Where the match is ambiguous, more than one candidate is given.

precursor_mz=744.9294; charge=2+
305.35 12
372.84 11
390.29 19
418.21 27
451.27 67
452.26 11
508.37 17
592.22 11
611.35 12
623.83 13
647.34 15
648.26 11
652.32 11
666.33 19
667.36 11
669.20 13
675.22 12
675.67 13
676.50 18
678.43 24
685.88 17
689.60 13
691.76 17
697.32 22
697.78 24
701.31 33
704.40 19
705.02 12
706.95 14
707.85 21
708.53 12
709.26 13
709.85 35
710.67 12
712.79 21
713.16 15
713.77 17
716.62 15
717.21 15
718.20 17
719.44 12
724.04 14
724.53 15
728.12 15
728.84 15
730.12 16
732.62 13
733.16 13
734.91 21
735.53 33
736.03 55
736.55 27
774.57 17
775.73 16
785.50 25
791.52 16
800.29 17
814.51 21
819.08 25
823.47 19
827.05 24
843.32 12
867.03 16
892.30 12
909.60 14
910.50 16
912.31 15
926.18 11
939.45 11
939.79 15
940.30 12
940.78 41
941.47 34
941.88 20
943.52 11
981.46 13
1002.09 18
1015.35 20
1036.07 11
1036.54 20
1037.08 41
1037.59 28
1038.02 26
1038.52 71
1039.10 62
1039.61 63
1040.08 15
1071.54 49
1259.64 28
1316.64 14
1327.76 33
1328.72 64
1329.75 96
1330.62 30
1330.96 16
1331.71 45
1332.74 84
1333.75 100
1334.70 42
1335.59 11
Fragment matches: 451.27 y1 | 814.51 y4 | 943.52 y5 | 1071.54 y6 | 418.21 b1 | 675.22 b3 | 909.60 b5 | 1038.52 b6 | 390.29 a1 | 647.34 a3 | 736.03 prec-H2O++ | 452.26 y1 isotope
Sequence: [+304.2071]-IQEAYEK[+304.2071], 90%
Modifications: a TMTpro tag on the N-terminus and a TMTpro tag on K7 | Precursor error: -2.6 ppm | Share of listed intensity explained: 16% | From protein: Guanidino acid hydrolase, mitochondrial (AGMAT, Q9BSE5) | Location: 141-147 | Measured neutral mass: 1487.844 Da | Residues the ladder does not order: A4-Y5

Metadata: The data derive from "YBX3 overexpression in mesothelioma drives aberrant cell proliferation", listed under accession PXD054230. Source species: Homo sapiens. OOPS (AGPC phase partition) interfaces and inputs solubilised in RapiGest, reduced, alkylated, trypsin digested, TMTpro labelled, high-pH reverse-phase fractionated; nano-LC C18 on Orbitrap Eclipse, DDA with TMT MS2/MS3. Conditions of this sample: material: cultured cells; mixed conditions: mesothelioma patient-derived cell lines 7T, 8T, 13T and healthy primary control cells. The peptides come from proteins digested with trypsin. Precursor fragmentation: CID. Low-resolution MS/MS; allow 0.5 m/z on fragment masses.